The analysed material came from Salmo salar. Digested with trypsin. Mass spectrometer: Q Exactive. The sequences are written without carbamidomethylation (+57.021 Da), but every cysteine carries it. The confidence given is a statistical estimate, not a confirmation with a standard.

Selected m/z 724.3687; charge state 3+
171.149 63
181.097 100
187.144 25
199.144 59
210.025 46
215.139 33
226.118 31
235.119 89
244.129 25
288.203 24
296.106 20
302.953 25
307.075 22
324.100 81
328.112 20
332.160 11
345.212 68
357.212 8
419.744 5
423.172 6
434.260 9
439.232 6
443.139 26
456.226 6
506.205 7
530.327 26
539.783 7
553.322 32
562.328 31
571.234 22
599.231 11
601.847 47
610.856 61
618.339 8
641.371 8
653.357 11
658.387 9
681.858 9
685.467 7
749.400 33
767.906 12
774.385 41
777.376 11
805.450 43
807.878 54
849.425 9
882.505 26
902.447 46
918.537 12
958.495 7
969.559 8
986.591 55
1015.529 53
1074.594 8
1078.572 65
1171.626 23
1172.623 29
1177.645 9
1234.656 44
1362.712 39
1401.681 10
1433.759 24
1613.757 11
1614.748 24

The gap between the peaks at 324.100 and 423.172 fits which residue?
Delta = 99.072; match: valine (V) (residue mass 99.068).

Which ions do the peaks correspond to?
y3 345.212 | y5 530.327 | y6 658.387 | y7 805.450 | y8 918.537 | y9 1078.572 | y9++ 539.783 | y10 1177.645 | y11 1234.656 | y12++ 653.357 | y13 1362.712 | y13++ 681.858 | y14 1433.759 | y15++ 767.906 | b2 324.100 | b3 423.172 | y6-NH3 641.371 | b4-H2O 506.205 | a2 296.106

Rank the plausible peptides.
YCVTLTAGAGVCLFQGKPTK (99%)

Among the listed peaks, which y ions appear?
y3, y5, y6, y7, y8, y9, y10, y11, y12, y13, y14 and y15.

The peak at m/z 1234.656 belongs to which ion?
The peak at m/z 1234.656 comes from y11, that is, the last 11 residues (GVCLFQGKPTK), charge 1+.

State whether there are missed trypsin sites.
Zero missed sites.

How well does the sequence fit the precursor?
The theoretical value, m/z 724.3711, yields a relative error of -3.3 ppm.